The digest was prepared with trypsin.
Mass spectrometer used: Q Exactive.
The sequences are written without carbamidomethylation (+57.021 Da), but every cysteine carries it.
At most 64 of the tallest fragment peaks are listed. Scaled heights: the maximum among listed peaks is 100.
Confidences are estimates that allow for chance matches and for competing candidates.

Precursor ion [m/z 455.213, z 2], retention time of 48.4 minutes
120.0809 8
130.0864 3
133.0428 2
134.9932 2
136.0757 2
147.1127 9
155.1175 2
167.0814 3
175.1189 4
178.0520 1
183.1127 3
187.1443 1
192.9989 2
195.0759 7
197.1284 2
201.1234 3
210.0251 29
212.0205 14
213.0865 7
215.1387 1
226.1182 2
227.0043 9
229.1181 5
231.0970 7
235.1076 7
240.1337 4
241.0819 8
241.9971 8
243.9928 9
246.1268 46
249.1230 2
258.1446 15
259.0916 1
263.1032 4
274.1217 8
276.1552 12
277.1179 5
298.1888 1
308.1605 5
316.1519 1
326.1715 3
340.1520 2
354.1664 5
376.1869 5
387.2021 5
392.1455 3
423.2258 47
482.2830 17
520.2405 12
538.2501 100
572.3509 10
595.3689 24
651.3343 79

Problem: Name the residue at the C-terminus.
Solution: Lysine, K.

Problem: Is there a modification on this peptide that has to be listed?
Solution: Yes. Modification list: deamidation on Q6.

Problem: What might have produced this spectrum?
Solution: EELDFQ[+0.9840]K (99%)

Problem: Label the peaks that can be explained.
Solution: 538.2501 -> y4+ | 651.3343 -> y5+ | 423.2258 -> y3+ | 258.1446 -> y2-H2O+ | 520.2405 -> y4-H2O+ | 276.1552 -> y2+ | 147.1127 -> y1+ | 241.0819 -> b2-H2O+ | 120.0809 -> F immonium | 231.0970 -> a2+ | 235.1076 -> internal DF-CO | 229.1181 -> internal LD | 277.1179 -> internal FQ[+0.9840] | 376.1869 -> internal LDF | 354.1664 -> b3-H2O+ | 263.1032 -> internal DF | 130.0864 -> y1-NH3+ | 326.1715 -> y5++ | 201.1234 -> internal LD-CO | 392.1455 -> internal DFQ[+0.9840] | 249.1230 -> internal FQ[+0.9840]-CO | 259.0916 -> b2+

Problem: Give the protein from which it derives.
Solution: Prelamin-A/C (LMNA, P02545), residues 202 to 208.